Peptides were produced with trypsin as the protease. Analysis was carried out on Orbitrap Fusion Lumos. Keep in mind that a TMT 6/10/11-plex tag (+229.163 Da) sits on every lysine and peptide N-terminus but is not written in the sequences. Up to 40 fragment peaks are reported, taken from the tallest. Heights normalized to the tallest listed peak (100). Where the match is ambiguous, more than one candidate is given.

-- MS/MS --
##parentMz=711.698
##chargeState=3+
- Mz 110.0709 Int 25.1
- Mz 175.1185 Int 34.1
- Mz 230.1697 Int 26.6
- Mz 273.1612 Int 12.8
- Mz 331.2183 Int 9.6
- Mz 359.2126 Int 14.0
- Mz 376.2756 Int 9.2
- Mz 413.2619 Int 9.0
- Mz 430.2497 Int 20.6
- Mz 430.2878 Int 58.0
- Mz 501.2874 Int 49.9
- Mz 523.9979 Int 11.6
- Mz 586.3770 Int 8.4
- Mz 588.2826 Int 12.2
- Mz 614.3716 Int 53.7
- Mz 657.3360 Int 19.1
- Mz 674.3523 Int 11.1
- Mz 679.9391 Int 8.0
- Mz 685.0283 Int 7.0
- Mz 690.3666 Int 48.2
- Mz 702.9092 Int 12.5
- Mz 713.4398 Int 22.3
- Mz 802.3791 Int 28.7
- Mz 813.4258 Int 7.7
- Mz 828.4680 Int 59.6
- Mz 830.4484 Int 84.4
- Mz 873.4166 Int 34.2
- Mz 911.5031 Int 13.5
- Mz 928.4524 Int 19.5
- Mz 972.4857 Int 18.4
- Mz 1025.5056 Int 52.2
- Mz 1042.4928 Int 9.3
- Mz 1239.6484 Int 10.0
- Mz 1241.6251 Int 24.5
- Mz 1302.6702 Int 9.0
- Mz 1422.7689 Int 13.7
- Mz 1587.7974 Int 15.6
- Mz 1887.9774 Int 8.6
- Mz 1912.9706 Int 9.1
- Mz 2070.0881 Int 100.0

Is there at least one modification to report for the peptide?
Yes. What should be reported: oxidation on M7.

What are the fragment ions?
175.1185 is y1 +R; 331.2183 is y2 +R; 430.2878 is y3 +V; 273.1612 is y4^2 +D; 674.3523 is y5 +E; 830.4484 is y7 +GV; 359.2126 is b1 +E; 430.2497 is b2 +A; 501.2874 is b3 +A; 614.3716 is b4 +L; 713.4398 is b5 +V; 828.4680 is b6 +D; 413.2619 is y3-17; 657.3360 is y5-17; 813.4258 is y7-17; 928.4524 is y8-17; 1042.4928 is y9-17; 1241.6251 is y11-64; 911.5031 is b7-64; 1239.6484 is b10-64; 586.3770 is a4; 690.3666 is parent-64^3; 230.1697 is tag ion

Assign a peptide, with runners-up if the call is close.
EAALVDM[+15.9949]VNDGVEDVRR
ID confidence: 99%